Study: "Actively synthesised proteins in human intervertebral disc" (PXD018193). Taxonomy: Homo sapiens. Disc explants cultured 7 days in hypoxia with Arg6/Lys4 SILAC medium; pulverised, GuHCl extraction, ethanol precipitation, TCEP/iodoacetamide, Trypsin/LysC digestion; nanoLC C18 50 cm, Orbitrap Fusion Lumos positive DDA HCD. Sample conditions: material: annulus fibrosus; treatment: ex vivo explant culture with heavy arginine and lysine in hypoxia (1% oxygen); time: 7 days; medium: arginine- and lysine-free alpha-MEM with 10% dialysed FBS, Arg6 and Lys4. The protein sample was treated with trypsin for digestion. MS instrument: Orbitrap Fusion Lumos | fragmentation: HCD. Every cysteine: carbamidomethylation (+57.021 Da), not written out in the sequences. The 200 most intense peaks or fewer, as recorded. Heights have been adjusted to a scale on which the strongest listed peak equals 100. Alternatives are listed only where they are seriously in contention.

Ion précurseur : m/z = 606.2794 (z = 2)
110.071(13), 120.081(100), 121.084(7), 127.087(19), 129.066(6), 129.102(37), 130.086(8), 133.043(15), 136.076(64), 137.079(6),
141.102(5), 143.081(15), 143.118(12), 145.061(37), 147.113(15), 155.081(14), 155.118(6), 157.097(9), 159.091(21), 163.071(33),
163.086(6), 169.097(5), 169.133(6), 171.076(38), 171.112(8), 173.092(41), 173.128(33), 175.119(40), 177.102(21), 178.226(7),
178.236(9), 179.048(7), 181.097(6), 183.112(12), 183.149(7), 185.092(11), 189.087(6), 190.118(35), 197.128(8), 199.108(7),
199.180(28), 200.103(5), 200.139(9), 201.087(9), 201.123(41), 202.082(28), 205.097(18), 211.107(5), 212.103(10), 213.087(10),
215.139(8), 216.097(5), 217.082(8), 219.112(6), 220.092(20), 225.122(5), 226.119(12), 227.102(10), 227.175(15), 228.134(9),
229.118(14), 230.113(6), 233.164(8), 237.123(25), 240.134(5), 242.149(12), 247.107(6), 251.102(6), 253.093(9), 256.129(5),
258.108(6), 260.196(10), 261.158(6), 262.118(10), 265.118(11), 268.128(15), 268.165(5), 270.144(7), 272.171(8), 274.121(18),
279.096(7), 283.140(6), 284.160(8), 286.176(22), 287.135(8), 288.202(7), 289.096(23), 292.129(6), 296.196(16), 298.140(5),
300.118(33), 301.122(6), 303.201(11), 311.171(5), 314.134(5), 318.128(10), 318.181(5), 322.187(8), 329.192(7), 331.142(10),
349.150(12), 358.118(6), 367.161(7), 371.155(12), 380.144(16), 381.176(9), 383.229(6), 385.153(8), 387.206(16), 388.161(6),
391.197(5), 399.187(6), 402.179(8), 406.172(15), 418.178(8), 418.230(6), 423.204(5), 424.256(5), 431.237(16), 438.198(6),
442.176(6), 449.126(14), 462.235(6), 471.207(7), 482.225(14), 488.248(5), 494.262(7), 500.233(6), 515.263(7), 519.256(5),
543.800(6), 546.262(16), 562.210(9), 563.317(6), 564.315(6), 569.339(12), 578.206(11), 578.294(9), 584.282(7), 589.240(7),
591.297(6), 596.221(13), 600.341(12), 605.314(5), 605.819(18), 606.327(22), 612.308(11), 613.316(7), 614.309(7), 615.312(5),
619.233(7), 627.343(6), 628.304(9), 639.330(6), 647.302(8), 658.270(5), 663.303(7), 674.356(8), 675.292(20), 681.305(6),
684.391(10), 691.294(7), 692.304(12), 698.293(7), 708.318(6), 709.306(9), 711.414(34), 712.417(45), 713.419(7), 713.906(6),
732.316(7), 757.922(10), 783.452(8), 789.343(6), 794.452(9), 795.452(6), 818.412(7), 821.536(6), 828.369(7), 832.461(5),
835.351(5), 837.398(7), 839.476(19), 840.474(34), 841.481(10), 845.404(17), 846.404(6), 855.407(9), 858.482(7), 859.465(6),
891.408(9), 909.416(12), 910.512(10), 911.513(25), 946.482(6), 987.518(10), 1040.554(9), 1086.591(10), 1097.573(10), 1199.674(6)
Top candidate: LLCQCLGFGSG, probability 99%
Elemental formula: C51H82N14O16S2 | Taxon: Homo sapiens | Precursor neutral mass: 1210.544 Da | Residues whose order the peaks leave open: L6-G7, S10-G11
Annotation: [(120.081, "imm. F"), (145.061, "y(2)-H2O"), (163.071, "y(2)"), (199.180, "a(2)"), (202.082, "y(3)-H2O"), (220.092, "y(3)"), (675.292, "b(5)"), (845.404, "b(7)"), (387.206, "b(3)"), (227.175, "b(2)"), (406.172, "y(5)-H2O"), (133.043, "imm. C(cam)"), (349.150, "y(4)-H2O"), (647.302, "a(5)"), (515.263, "b(4)"), (828.369, "b(7)-NH3"), (121.084, "imm. F isotope"), (367.161, "y(4)"), (846.404, "b(7) isotope"), (658.270, "b(5)-NH3"), (519.256, "y(6)-H2O")]